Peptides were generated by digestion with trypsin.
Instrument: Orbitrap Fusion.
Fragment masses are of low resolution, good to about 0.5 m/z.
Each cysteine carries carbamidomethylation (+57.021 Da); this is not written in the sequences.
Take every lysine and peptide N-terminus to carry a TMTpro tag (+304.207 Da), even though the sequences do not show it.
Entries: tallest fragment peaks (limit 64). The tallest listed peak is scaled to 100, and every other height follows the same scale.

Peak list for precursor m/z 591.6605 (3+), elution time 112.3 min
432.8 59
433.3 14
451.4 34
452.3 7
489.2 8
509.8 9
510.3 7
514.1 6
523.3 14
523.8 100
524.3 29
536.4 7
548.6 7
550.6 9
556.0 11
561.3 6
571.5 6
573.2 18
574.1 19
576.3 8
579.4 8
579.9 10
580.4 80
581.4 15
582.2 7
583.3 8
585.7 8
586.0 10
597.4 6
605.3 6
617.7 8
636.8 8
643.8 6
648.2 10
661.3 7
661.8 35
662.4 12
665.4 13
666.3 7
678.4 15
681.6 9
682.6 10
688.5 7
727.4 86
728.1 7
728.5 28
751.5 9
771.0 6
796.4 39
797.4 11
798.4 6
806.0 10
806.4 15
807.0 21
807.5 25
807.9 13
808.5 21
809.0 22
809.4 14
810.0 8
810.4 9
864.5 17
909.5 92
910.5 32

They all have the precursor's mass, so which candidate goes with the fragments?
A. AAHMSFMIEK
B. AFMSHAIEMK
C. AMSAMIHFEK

(C)
Matched b and y ions: 4 for A, 4 for B and 12 for C.

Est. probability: 0.99
Peak identities: 432.8 is y4²⁺, 433.3 is y1-H2O, 451.4 is y1, 452.3 is y1 M+1, 523.8 is b7²⁺, 576.3 is b3-H2O, 580.4 is y2, 581.4 is y2 M+1, 597.4 is b8²⁺, 661.8 is b9²⁺, 665.4 is b4, 666.3 is b4 M+1, 727.4 is y3, 796.4 is b5, 797.4 is b5 M+1, 864.5 is y4, 909.5 is b6, 910.5 is b6 M+1